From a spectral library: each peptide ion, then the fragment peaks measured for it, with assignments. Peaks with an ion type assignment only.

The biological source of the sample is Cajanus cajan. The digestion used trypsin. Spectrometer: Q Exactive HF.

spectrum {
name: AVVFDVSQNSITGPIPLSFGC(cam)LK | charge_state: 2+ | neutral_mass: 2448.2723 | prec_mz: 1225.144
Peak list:
143.1177:0.035 [a2]
171.1126:0.137 [b2]
270.1807:0.149 [b3]
330.1414:0.032 [internal SQN]
362.1710:0.175 [internal VFD]
477.2495:0.269 [y4]
504.2810:0.042 [a5]
514.2649:0.038 [b5-H2O]
532.2777:0.180 [b5]
624.3169:0.130 [y5]
711.3489:0.298 [y6]
921.4869:1.000 [y8]
1131.6323:0.170 [y10]
1188.6414:0.296 [y11]
1289.6923:0.352 [y12]
1402.7748:0.101 [y13]
1489.8022:0.098 [y14]
1603.8475:0.059 [y15]
1714.8748:0.035 [y16-NH3]
1818.9451:0.126 [y17]
}
P(correct): 99%

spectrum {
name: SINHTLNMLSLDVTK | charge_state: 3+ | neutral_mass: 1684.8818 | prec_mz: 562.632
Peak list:
130.0862:0.109 [y1-NH3]
147.1126:0.174 [y1]
173.1284:0.494 [a2]
201.1231:0.243 [b2]
230.1501:0.084 [y2-H2O]
248.1604:0.482 [y2]
316.1500:0.573 [internal SLD]
347.2293:0.201 [y3]
424.2310:0.084 [a4]
434.2178:0.164 [b4-H2O]
452.2247:0.114 [b4]
462.2552:0.186 [y4]
535.2625:0.164 [b5-H2O]
553.2722:0.196 [b5]
575.3394:0.201 [y5]
648.3458:0.148 [b6-H2O]
662.3718:1.000 [y6]
666.3580:0.120 [b6]
762.3857:0.110 [b7-H2O]
775.4562:0.270 [y7]
780.3998:0.570 [b7]
906.4936:0.052 [y8]
911.4390:0.240 [b8]
}
P(correct): 99%

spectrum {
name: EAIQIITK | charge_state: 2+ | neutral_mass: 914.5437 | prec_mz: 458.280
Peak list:
130.0865:0.224 [y1-NH3]
147.1131:0.411 [y1]
157.1336:0.119 [internal AI-CO]
173.0925:0.299 [a2]
183.0769:0.205 [b2-H2O]
185.1289:0.065 [internal AI]
187.1445:0.082 [internal IT-CO]
197.1290:0.114 [internal IT-H2O]
199.1810:0.107 [internal II-CO]
201.0873:0.145 [b2]
214.1554:0.174 [internal IQ-CO]
215.1395:0.095 [internal IT]
227.1758:0.069 [internal II]
230.1503:0.202 [y2-H2O]
242.1503:0.664 [internal IQ]
248.1609:1.000 [y2]
292.6916:0.087 [y5-H2O(2+)]
296.1610:0.255 [b3-H2O]
310.2126:0.062 [internal IIT-H2O]
313.1874:0.175 [internal AIQ]
328.2232:0.051 [internal IIT]
343.2343:0.040 [y3-H2O]
355.2343:0.218 [internal IQI]
361.2448:0.552 [y3]
424.2197:0.192 [b4-H2O]
456.2818:0.047 [internal QIIT]
474.3292:0.492 [y4]
537.3043:0.044 [b5-H2O]
584.3778:0.187 [y5-H2O]
585.3613:0.679 [y5-NH3]
602.3884:0.483 [y5]
715.4721:0.224 [y6]
786.5092:0.049 [y7]
}
P(correct): 99%

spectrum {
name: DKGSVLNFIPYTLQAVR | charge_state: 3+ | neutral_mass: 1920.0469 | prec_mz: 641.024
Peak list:
136.0757:0.012 [immonium Y]
175.1191:0.061 [y1]
197.1286:0.014 [internal TL-H2O]
215.1390:0.039 [internal TL]
226.1185:0.024 [b2-H2O]
228.1347:0.015 [internal LN]
233.1285:0.097 [internal PY-CO]
244.1287:0.013 [b2]
261.1233:0.046 [internal PY]
344.1605:0.025 [internal PYT-H2O]
345.2241:0.014 [y3]
357.2135:0.032 [internal GSVL]
362.1700:0.067 [internal PYT]
375.2035:0.014 [internal LNF]
431.2274:0.034 [b8(2+)]
465.2648:0.032 [y8-H2O(2+)]
469.2394:0.013 [b5-H2O]
473.2834:0.051 [y4]
474.2676:0.064 [y8(2+)]
487.2512:0.040 [b5]
586.3672:0.052 [y5]
600.3361:0.042 [b6]
674.3496:0.014 [internal PYTLQA]
687.4147:0.165 [y6]
697.3513:0.047 [b7-NH3]
714.3773:0.165 [b7]
833.4532:0.034 [y7-NH3]
843.4370:0.032 [b8-H2O]
844.4191:0.042 [b8-NH3]
850.4779:0.108 [y7]
861.4458:0.154 [b8]
929.5204:0.038 [y8-H2O]
930.5109:0.037 [y8-NH3]
947.5308:1.000 [y8]
}
P(correct): 99%